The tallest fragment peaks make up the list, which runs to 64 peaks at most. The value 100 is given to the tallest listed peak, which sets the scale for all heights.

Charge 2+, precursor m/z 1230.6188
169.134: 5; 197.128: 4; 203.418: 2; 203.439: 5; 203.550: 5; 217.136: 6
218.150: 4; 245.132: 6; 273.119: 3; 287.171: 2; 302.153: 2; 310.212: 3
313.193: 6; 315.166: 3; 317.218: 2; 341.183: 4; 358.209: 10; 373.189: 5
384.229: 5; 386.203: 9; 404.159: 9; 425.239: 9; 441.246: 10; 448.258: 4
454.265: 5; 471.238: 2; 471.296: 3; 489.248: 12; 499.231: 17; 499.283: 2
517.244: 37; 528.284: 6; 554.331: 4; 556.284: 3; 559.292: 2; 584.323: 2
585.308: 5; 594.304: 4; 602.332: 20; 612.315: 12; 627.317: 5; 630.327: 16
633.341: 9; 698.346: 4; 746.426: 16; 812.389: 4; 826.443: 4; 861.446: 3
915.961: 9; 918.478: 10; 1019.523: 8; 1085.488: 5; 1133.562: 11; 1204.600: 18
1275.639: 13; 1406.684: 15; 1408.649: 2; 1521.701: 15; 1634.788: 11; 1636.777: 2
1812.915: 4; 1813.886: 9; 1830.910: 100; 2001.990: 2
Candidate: MIAGSGIPVLDMAANTGDLGQMVAK
Assignment confidence: near certain, 99%
Mods: none
Elemental formula: C104H178N28O34S3
Calculated monoisotopic mass: 2459.2222 Da
Error: +0.3 ppm
Intensity explained: 79%
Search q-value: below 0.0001
Taxon: Paracoccus denitrificans
Order taken from the database: M1-I2, A3-G4, S5-G6, P8-V9, G20-Q21, A24-K25
Explained peaks:
169.134: 5 int(PV-CO); 197.128: 4 int(PV); 203.418: 2 none; 203.439: 5 none; 203.550: 5 none; 217.136: 6 a2
218.150: 4 y2; 245.132: 6 b2; 273.119: 3 int(NTG); 287.171: 2 none; 302.153: 2 int(MVA); 310.212: 3 int(IPV)
313.193: 6 none; 315.166: 3 int(GSGI); 317.218: 2 y3; 341.183: 4 none; 358.209: 10 none; 373.189: 5 b4
384.229: 5 none; 386.203: 9 none; 404.159: 9 none; 425.239: 9 int(PVLD); 441.246: 10 none; 448.258: 4 y4
454.265: 5 none; 471.238: 2 none; 471.296: 3 none; 489.248: 12 a6; 499.231: 17 b6-H2O; 499.283: 2 none
517.244: 37 b6; 528.284: 6 none; 554.331: 4 none; 556.284: 3 int(PVLDM); 559.292: 2 y5-NH3; 584.323: 2 none
585.308: 5 none; 594.304: 4 none; 602.332: 20 a7; 612.315: 12 b7-H2O; 627.317: 5 int(PVLDMA); 630.327: 16 b7
633.341: 9 y6; 698.346: 4 none; 746.426: 16 y7; 812.389: 4 none; 826.443: 4 b9; 861.446: 3 y8
915.961: 9 y18++; 918.478: 10 y9; 1019.523: 8 y10; 1085.488: 5 none; 1133.562: 11 y11; 1204.600: 18 y12
1275.639: 13 y13; 1406.684: 15 y14; 1408.649: 2 none; 1521.701: 15 y15; 1634.788: 11 y16; 1636.777: 2 none
1812.915: 4 y18-H2O; 1813.886: 9 y18-NH3; 1830.910: 100 y18; 2001.990: 2 none

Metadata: The biological material was derived from Paracoccus denitrificans SD1. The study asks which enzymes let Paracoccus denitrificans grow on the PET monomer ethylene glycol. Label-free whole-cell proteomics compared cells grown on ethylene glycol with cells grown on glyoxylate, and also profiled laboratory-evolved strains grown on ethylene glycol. Recorded for this sample: material: cells. Digest: trypsin. MS2 spectra: HCD, acquired on Orbitrap Exploris 480.